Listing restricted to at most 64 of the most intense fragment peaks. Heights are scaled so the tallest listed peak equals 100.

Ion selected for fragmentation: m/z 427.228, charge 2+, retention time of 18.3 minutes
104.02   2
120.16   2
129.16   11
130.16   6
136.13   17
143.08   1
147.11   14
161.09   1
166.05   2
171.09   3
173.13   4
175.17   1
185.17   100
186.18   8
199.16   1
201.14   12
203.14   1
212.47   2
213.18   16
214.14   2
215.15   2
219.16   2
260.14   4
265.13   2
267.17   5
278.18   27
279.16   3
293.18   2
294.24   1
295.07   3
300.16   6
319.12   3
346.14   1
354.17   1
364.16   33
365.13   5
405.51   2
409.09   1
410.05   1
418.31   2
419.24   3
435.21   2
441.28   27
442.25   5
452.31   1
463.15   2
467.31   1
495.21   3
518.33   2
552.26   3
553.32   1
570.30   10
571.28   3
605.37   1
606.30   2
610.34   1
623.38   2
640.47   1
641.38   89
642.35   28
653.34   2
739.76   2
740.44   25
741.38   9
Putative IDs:
1. LVAEYMK - 0.99
Chemical formula: C39H64N8O11S
Calculated mass: 852.4415 Da
Intensity explained: 73%
Bonds covered: 6 of 6
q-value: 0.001
Protein: Extracellular solute-binding protein family 1 (Ccel_0145, B8I4H9)
Position in protein: 507-513
Precursor neutral mass: 852.441 Da
Assignments:
immonium M: 104.02
y1-H2O: 129.16
immonium Y: 136.13
y1: 147.11
a2: 185.17
b2: 213.18
y2-H2O: 260.14
b3-NH3: 267.17
y2: 278.18
y3: 441.28
y3 isotope: 442.25
y4-H2O: 552.26
y4: 570.30
y4 isotope: 571.28
y5: 641.38
y5 isotope: 642.35
y6: 740.44
y6 isotope: 741.38

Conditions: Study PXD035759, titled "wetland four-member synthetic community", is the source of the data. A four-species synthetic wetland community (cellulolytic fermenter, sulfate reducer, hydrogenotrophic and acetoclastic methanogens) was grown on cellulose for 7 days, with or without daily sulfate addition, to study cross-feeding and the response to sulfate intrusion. Sample conditions: organism: Ruminiclostridium cellulolyticum + Desulfovibrio vulgaris + Methanospirillum hungatei + Methanosaeta concilii; strain: H10 + Hildenborough + JF-1 + GP6; material: cells (quad-culture cell pellet); medium: modified VM medium with 10 g/L cellulose. Protease for the digest: trypsin. The spectra come from LTQ Orbitrap Elite, and fragmentation was by HCD. MS2 resolution: low (0.5 m/z tolerance).